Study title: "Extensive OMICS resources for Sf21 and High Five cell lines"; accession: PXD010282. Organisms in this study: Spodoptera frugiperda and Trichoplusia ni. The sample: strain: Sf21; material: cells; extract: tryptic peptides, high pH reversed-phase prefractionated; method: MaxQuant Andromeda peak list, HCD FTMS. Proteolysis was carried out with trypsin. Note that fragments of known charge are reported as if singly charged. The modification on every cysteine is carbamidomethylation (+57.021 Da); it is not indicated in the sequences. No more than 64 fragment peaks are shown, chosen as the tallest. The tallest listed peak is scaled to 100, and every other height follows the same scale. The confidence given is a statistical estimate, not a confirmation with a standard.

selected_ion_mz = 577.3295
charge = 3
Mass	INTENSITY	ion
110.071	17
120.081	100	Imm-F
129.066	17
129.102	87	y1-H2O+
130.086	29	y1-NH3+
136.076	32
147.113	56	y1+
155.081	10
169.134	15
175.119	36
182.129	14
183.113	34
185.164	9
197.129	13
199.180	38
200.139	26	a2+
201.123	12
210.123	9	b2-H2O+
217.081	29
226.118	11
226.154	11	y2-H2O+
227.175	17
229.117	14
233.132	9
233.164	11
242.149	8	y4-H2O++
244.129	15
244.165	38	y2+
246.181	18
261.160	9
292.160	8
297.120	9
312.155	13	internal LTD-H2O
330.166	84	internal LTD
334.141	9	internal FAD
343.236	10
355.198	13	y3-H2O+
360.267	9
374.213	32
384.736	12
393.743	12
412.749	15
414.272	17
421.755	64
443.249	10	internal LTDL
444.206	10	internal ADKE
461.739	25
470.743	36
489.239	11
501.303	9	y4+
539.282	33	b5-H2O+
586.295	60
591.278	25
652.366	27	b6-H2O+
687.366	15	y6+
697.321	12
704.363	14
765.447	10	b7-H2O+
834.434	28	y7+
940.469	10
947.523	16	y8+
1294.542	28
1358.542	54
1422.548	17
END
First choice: QVLTDLLLFADKEPK, probability 0.90
Precursor mass error: +0.3 ppm
Bonds covered: 6 of 14
Observed mass: 1728.967 Da
Stretches of unproven order: Q1-L7, A10-D11, K12-E13